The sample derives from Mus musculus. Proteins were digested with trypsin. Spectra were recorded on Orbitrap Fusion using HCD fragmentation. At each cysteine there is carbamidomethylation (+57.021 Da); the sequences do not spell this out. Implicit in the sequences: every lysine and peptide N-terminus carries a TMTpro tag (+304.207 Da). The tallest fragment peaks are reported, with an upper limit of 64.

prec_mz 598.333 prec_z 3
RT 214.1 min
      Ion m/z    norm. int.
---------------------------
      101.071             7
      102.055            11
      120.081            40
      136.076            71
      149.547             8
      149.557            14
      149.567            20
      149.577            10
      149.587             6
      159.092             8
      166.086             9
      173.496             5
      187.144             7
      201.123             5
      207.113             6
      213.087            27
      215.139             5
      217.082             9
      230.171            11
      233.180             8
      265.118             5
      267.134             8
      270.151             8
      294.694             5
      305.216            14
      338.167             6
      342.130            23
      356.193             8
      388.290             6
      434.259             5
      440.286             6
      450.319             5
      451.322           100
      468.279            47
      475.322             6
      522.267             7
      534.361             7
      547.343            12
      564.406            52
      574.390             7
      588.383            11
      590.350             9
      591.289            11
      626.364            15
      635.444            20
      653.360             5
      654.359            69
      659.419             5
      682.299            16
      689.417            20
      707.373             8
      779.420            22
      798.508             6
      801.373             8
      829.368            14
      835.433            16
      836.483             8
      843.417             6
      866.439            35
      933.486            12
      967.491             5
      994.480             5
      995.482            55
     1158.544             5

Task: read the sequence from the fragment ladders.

The precursor, m/z 598.333 with charge state 3+, has neutral mass 1791.977 Da.

Stepping through the y ions from the C-terminus, beginning from water plus a proton (19.018):
y1 451.322: +432.304 = K(+304.21)
y2 564.406: +113.084 = L/I
y3 635.444: +71.038 = A
y4 798.508: +163.064 = Y
The last y ion falls 994.48 short of MH+, which corresponds to a gap that this step does not resolve

b ladder, starting at 1.007 for a proton, read from the N-terminus:
b1 468.279: +467.272 = Y with the terminal +304.21
b2 654.359: +186.080 = W
b4 866.439: +212.080 = a gap that may be D + P (this step gives no order)
b5 995.482: +129.043 = E
b6 1158.544: +163.062 = Y
Step from the last b ion to MH+ less water: 616.43 = a gap that this step does not resolve

Sequence with mass gaps: YW<gap 212.080>EYALK. Any L could be I.

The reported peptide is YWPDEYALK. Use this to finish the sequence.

- PD: calculated 212.080, observed 212.080
Peptide mass: 1791.969 Da (calculated).

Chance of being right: 99%
Assigned peaks:
451.322: y1
564.406: y2
635.444: y3
798.508: y4
468.279: b1
654.359: b2
866.439: b4
995.482: b5
1158.544: b6
440.286: a1
626.364: a2
967.491: a5
213.087: int. PD
342.130: int. PDE
102.055: E immonium
136.076: Y immonium
159.092: W immonium
305.216: intact tag